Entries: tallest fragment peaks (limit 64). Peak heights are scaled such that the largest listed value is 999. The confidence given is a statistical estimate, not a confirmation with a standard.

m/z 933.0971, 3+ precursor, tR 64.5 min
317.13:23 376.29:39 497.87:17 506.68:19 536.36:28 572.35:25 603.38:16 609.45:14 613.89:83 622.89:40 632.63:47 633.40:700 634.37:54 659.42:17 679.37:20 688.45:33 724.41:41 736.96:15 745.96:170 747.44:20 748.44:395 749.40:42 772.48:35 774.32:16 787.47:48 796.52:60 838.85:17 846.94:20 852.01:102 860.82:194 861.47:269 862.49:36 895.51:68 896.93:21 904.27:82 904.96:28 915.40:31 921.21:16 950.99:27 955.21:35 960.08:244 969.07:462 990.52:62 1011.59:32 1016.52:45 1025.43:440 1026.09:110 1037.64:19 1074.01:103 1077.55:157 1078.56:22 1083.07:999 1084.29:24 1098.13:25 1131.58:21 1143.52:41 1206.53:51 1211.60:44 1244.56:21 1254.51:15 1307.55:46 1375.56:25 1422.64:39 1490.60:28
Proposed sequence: [+229.1629]-IEHDGSSGMTMDTESEIDPC[+57.0215]K[+229.1629] (prob. 99%)
Theoretical neutral mass: 2796.2658 Da
Precursor error: +1.3 ppm
Backbone bonds with an ion: 14 of 20
Protein's organism: Homo sapiens
Labelled peaks: 317.13: y3++, 376.29: y1, 536.36: y2, 572.35: b9++, 609.45: b3, 613.89: b10-H2O++, 622.89: b10++, 633.40: y3, 634.37: y3 isotope, 688.45: b11++, 724.41: b4, 745.96: b12++, 748.44: y4, 749.40: y4 isotope, 787.47: b13-H2O++, 796.52: b13++, 852.01: b14-H2O++, 860.82: b14++, 861.47: y5, 862.49: y5 isotope, 895.51: b15-H2O++, 904.27: b15++, 960.08: b16-H2O++, 969.07: b16++, 990.52: y6, 1016.52: b17-H2O++, 1025.43: b17++, 1074.01: b18-H2O++, 1077.55: y7, 1078.56: y7 isotope, 1083.07: b18++, 1131.58: b19++, 1143.52: b9, 1206.53: y8, 1211.60: b20++, 1244.56: b10, 1307.55: y9, 1375.56: b11, 1422.64: y10, 1490.60: b12

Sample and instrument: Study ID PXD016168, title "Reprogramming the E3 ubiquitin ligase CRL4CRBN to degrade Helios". The material is from Homo sapiens. Conditions of this sample: run type: fraction series; strain: Jurkat; material: cells; health: T-cell acute lymphoblastic leukemia cell line; time: 4 hours; tmt channels: vehicle (DMSO) x3, ALV1 1 µM, ALV2 1 µM; fraction: 4. Protease: trypsin. How were the spectra acquired? On Orbitrap Fusion Lumos, using CID. Fragment masses are of low resolution, good to about 0.5 m/z.